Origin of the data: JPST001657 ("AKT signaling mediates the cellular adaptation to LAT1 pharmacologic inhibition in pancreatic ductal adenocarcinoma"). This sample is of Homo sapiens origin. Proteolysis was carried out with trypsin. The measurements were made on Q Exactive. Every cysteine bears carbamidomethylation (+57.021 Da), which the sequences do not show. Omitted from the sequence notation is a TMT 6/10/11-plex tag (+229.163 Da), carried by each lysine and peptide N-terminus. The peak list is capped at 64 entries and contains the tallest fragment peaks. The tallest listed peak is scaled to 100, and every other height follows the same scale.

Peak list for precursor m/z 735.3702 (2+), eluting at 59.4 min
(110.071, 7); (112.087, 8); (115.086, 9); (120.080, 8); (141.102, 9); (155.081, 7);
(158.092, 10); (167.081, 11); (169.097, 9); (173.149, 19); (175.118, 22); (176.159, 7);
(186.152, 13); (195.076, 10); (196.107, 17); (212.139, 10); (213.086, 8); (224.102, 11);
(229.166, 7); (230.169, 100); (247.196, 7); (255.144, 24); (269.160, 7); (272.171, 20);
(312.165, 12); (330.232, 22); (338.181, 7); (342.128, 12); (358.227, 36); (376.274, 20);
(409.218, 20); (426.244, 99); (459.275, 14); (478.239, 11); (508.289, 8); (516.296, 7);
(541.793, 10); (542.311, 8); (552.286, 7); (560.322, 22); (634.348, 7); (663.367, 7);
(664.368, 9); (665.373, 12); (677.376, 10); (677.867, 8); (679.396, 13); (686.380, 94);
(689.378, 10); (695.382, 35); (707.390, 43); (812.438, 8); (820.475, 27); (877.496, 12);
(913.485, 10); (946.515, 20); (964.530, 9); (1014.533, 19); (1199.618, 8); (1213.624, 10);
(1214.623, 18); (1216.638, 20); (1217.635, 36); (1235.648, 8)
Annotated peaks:
175.118: y_1
272.171: y_2
426.244: y_4
358.227: b_1
459.275: b_2
560.322: b_3
707.390: b_4
820.475: b_5
877.496: b_6
158.092: y_1-NH3
255.144: y_2-NH3
312.165: y_3-NH3
409.218: y_4-NH3
552.286: y_6-H3PO4
665.373: y_7-H3PO4
812.438: y_8-H3PO4
913.485: y_9-H3PO4
1014.533: y_10-H3PO4
542.311: b_3-H2O
689.378: b_4-H2O
946.515: b_7-H3PO4
330.232: a_1
679.396: a_4
686.380: parent-H3PO4^2
155.081: PG internal
112.087: imm. R-NH3
120.080: imm. F
230.169: whole tag
Candidates:
* QTTFLGS(ph)PGPR: confident
Calculated mass: 1468.7278 Da | Mass error: -1.4 ppm | Bond coverage: 9 of 10 | Protein: Oxysterol-binding protein-related protein 5 (OSBPL5, Q9H0X9) | Residues: 741-751 | Species: Homo sapiens | Precursor neutral mass: 1468.726 Da